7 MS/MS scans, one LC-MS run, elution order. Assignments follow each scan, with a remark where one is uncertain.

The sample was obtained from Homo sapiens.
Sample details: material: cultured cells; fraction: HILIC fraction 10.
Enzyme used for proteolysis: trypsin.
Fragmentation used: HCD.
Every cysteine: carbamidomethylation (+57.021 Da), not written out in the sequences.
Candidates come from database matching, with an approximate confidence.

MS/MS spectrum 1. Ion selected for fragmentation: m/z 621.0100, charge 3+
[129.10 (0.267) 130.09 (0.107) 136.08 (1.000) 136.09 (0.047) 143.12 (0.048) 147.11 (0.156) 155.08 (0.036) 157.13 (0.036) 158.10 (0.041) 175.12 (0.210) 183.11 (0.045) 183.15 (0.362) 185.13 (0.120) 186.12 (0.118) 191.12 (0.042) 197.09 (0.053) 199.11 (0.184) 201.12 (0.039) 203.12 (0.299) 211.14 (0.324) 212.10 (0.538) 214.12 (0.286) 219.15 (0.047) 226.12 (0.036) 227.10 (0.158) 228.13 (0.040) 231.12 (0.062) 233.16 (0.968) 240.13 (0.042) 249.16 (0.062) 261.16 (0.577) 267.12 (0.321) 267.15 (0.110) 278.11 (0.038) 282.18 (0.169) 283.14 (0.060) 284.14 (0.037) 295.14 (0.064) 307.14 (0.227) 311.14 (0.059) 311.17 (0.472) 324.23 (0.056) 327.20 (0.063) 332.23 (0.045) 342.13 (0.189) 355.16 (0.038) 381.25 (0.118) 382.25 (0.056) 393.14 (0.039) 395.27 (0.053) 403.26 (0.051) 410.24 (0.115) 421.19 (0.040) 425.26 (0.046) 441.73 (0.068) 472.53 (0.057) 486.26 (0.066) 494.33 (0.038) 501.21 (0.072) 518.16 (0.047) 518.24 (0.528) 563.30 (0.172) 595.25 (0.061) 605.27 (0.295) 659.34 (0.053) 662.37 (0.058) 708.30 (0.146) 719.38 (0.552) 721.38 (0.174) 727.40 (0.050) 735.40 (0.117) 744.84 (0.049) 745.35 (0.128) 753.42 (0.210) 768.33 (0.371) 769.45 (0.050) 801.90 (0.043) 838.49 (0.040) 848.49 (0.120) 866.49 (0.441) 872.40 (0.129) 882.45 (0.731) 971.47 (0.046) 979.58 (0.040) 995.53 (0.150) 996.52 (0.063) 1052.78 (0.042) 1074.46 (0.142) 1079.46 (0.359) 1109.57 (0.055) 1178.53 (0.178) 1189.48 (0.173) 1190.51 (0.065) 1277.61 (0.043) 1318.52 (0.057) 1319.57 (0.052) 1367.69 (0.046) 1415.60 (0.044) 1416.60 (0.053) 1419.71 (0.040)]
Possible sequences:
* LPIAVN[Deamidated]GSLIYGVCAGKK (prob. 0.90)
Formula: C84H141N21O24S | Monoisotopic mass: 1860.0179 Da | Intensity explained: 36% | Bonds covered: 13 of 17
Peak labels: 136.08 [imm Y], 882.45 [y8], 719.38 [y7], 866.49 [b9], 183.15 [a2], 211.14 [b2], 129.10 [y1-H2O], 753.42 [b8], 563.30 [y5], 282.18 [internal-PIA], 147.11 [y1], 995.53 [y9], 848.49 [b9-H2O], 381.25 [internal-PIAV], 735.40 [b8-H2O], 130.09 [y1-NH3], 441.73 [y8^2], 662.37 [y6], 324.23 [b3], 395.27 [b4], 403.26 [y4], 1367.69 [y13], 332.23 [y3], 979.58 [b10], 494.33 [b5]

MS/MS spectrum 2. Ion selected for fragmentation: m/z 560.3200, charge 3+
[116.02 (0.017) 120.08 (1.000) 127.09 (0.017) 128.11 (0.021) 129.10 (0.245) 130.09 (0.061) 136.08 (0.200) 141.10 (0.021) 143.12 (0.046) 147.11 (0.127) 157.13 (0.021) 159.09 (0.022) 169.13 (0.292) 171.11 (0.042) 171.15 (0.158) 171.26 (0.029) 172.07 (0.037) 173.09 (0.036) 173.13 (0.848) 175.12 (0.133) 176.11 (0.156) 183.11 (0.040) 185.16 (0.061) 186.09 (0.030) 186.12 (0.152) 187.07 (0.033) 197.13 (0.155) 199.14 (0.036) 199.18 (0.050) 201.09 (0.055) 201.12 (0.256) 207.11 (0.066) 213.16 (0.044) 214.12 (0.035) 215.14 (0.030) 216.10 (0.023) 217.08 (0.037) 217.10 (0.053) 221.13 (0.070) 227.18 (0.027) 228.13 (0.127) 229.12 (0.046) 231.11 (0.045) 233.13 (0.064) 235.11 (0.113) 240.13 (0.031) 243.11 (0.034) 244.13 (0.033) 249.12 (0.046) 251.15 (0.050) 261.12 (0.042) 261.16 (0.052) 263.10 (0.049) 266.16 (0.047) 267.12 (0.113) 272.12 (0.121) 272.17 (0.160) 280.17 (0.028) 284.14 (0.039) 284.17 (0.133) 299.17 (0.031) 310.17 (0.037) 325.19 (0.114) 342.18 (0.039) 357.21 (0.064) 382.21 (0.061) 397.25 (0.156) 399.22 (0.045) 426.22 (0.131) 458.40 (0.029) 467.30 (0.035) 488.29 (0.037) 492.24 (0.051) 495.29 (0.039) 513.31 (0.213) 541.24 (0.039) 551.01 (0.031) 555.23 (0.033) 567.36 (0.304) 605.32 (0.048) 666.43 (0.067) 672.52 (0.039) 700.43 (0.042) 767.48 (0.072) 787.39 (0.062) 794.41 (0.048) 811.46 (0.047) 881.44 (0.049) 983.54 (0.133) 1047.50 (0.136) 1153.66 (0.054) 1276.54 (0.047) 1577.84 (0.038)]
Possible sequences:
* SLPVQGLSETVGILHK via the M+1 peak (prob. 0.65)
* SLPVQ[Deamidated]GLSETVGILHK (prob. 0.25)
The 1 Da shift has two readings: isotope or deamidation.
Peak labels, assuming the first: 173.13 [a2], 567.36 [y5], 201.12 [b2], 129.10 [y1-H2O], 397.25 [y3], 983.54 [y9], 284.17 [y2], 147.11 [y1], 325.19 [internal-PVQ], 767.48 [y7], 666.43 [y6], 382.21 [internal-PVQG], 130.09 [y1-NH3], 1153.66 [y11], 266.16 [y2-H2O], 183.11 [b2-H2O], 495.29 [internal-PVQGL], 299.17 [internal-QGL], 280.17 [b3-H2O]

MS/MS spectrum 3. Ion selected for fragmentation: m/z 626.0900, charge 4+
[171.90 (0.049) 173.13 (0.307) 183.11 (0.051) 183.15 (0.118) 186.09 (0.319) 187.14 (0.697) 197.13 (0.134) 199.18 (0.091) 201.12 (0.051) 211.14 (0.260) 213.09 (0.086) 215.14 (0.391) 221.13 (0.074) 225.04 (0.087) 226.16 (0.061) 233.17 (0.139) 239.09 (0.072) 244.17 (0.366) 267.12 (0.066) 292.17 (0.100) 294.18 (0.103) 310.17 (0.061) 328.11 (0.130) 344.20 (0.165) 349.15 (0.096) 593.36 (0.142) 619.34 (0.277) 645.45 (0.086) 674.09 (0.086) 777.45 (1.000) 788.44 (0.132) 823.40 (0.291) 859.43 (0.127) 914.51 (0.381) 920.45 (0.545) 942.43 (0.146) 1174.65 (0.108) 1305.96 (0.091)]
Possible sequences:
* NAYKTPLLDDPVFIHPSSVLFK (prob. 0.90)
Formula: C119H181N27O32 | Monoisotopic mass: 2500.3366 Da | Intensity explained: 34% | Bonds covered: 8 of 21
Peak labels: 777.45 [y7], 914.51 [y8], 186.09 [b2], 344.20 [internal-PVF], 593.36 [y5], 788.44 [b7], 328.11 [internal-DDP], 1174.65 [y10], 294.18 [y2], 349.15 [b3]

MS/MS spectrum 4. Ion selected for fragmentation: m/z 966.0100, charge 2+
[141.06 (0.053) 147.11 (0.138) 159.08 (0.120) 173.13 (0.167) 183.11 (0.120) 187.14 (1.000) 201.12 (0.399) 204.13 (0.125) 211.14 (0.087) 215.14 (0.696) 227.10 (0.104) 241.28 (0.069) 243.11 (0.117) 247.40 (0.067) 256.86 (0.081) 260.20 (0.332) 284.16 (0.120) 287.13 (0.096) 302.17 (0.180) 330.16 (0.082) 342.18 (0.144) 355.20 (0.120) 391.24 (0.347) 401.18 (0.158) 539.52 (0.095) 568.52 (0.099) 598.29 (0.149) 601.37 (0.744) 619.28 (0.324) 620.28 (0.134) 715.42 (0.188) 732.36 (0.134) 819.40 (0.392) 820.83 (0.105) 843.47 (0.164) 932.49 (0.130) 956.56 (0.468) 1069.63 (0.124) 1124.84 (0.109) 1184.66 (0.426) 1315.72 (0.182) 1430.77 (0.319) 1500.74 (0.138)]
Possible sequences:
* TISAQNMDILQNPLMIK via the M+1 peak (prob. 0.90)
Formula: C83H144N22O26S2 | Monoisotopic mass: 1929.0064 Da | Intensity explained: 71% | Bonds covered: 11 of 16
Peak labels: 187.14 [a2], 601.37 [y5], 215.14 [b2], 956.56 [y8], 1184.66 [y10], 201.12 [internal-IS], 391.24 [y3], 260.20 [y2], 715.42 [y6], 1315.72 [y11], 302.17 [b3], 173.13 [internal-IS-CO], 843.47 [y7], 401.18 [internal-SAQN], 598.29 [b6-NH3], 342.18 [internal-PLM], 147.11 [y1], 355.20 [b4-H2O], 159.08 [internal-SA], 284.16 [b3-H2O], 183.11 [internal-IS-H2O], 243.11 [internal-QN], 287.13 [internal-SAQ], 211.14 [internal-PL]

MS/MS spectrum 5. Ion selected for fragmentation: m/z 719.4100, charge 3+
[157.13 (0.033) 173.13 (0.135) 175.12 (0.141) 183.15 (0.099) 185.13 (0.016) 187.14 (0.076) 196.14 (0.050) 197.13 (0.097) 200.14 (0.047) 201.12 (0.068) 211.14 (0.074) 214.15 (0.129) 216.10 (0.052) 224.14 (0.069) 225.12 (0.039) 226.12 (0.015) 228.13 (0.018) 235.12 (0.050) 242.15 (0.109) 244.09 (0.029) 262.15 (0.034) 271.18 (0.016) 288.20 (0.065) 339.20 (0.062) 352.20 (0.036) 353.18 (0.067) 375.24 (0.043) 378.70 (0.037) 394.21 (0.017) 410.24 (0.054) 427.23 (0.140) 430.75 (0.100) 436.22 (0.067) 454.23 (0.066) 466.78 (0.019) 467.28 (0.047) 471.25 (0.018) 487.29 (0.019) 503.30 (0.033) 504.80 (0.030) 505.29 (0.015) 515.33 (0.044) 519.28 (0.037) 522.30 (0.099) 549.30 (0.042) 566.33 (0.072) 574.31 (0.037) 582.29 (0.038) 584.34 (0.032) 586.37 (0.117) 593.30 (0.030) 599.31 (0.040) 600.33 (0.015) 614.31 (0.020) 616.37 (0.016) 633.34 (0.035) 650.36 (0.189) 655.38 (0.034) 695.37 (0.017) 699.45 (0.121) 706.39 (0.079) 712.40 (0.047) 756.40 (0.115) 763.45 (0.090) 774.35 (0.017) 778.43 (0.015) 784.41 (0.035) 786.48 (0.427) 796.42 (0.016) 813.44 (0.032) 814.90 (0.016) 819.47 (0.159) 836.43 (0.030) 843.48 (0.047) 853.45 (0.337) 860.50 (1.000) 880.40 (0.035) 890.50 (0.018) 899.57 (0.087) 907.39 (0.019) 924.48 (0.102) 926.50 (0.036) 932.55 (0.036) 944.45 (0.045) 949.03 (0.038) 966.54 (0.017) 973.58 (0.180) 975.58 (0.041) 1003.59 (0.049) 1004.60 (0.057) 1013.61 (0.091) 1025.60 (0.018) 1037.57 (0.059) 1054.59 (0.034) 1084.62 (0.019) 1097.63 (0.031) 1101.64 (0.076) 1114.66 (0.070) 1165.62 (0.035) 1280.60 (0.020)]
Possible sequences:
* QLQTLKDNLQLPLQFLSR via the M+1 peak (prob. 0.70)
* QLQTLKDN[Deamidated]LQLPLQFLSR (prob. 0.15)
* QLQTLKDNLQ[Deamidated]LPLQFLSR (prob. 0.05)
Peak labels, assuming the first: 860.50 [y7], 650.36 [y5], 973.58 [y8], 175.12 [y1], 173.13 [internal-LS-CO], 214.15 [a2], 242.15 [b2], 924.48 [b8-NH3], 430.75 [y7^2], 183.15 [internal-LP-CO], 522.30 [y4], 763.45 [y6], 1101.64 [y9], 211.14 [internal-LP], 566.33 [b5-H2O], 224.14 [b2-H2O], 201.12 [internal-LS], 353.18 [b3-NH3], 454.23 [b4-NH3], 339.20 [internal-QLP], 1037.57 [b9-NH3], 843.48 [y7-NH3], 200.14 [internal-NL-CO], 375.24 [y3], 225.12 [b2-NH3], 949.03 [y16-NH3^2], 519.28 [b9-NH3^2], 352.20 [b3-H2O], 1165.62 [b10-NH3], 633.34 [y5-NH3], 1054.59 [b9], 262.15 [y2], 584.34 [b5], 487.29 [y8^2], 1084.62 [y9-NH3], 471.25 [b4], 228.13 [internal-NL]

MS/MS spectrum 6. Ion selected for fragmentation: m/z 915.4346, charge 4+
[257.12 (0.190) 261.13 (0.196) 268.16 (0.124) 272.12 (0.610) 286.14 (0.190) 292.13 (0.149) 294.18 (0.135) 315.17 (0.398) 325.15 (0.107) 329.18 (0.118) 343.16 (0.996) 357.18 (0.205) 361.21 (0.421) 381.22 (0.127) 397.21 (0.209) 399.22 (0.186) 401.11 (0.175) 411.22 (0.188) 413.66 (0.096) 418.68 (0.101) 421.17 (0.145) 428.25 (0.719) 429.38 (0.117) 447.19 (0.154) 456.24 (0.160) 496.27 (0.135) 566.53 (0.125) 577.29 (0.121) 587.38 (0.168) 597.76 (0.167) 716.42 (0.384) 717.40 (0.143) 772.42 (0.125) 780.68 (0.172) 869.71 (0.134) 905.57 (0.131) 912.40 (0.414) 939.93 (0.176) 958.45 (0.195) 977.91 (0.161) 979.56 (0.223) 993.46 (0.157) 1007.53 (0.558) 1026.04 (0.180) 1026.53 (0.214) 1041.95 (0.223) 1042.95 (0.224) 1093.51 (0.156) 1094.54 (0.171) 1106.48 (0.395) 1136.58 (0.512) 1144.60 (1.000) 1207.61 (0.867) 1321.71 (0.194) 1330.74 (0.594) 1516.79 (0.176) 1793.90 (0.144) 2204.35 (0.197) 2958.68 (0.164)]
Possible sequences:
* M[Oxidation]LDAKEQEMTEMRDVMQQQLAEYQELLDVK (prob. 0.85)
Formula: C153H252N40O55S4 | Monoisotopic mass: 3657.7035 Da | Intensity explained: 36% | Bonds covered: 11 of 29
Peak labels: 1207.61 [y10], 428.25 [internal-LDAK], 1007.53 [y8], 1136.58 [y9], 361.21 [y3], 912.40 [b15^2], 315.17 [internal-DAK], 716.42 [y6], 1041.95 [b17^2], 261.13 [b2], 587.38 [y5], 977.91 [b16^2], 447.19 [b4], 421.17 [internal-EYQ], 329.18 [internal-AKE]

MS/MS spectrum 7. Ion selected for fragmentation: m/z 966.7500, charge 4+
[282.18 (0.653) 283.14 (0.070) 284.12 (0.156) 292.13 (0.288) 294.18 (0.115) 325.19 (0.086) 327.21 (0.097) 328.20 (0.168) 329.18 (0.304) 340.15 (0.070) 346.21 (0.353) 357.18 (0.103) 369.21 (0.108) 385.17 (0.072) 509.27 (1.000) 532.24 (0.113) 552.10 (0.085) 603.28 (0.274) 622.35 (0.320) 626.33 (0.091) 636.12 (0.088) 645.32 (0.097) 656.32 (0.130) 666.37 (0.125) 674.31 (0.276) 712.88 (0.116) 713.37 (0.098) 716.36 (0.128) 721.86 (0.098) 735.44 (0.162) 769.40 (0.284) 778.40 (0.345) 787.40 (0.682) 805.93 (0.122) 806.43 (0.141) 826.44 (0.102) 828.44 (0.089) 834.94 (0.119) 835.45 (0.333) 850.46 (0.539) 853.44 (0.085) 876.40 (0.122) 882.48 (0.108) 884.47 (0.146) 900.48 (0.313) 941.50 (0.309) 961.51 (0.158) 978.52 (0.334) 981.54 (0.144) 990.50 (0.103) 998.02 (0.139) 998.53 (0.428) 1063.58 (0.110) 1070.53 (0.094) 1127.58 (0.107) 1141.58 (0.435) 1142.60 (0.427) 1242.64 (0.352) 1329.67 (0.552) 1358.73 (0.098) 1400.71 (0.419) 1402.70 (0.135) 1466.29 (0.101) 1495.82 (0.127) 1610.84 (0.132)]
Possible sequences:
* IPADTFAALKNPNAMLVN[Deamidated]LEEPLASTYQDILYQAK (prob. 0.75)
* IPADTFAALKNPNAMLVNLEEPLASTYQDILYQAK via the M+1 peak (prob. 0.20)
The 1 Da shift has two readings: isotope or deamidation.
Peak labels, assuming the first: 509.27 [y4], 787.40 [b8], 282.18 [b3], 1329.67 [y11], 850.46 [y7], 1141.58 [y9], 998.53 [b19^2], 1142.60 [b11], 1400.71 [y12], 346.21 [y3], 1242.64 [y10], 778.40 [b15^2], 978.52 [y8], 622.35 [y5], 900.48 [b9], 329.18 [y3-NH3], 292.13 [internal-YQ], 769.40 [b8-H2O], 603.28 [internal-PADTFA], 328.20 [y3-H2O], 735.44 [y6], 961.51 [y8-NH3], 284.12 [internal-PAD], 884.47 [b17^2], 806.43 [y14^2 iso1], 1610.84 [y14], 716.36 [b7], 805.93 [y14^2], 834.94 [b16^2], 712.88 [b14^2], 532.24 [internal-PADTF], 369.21 [internal-PLAS], 882.48 [b9-H2O], 1127.58 [b21^2], 357.18 [internal-QDI], 826.44 [b16-NH3^2], 645.32 [b6], 626.33 [internal-PNAMLV], 385.17 [internal-PADT], 283.14 [internal-PNA]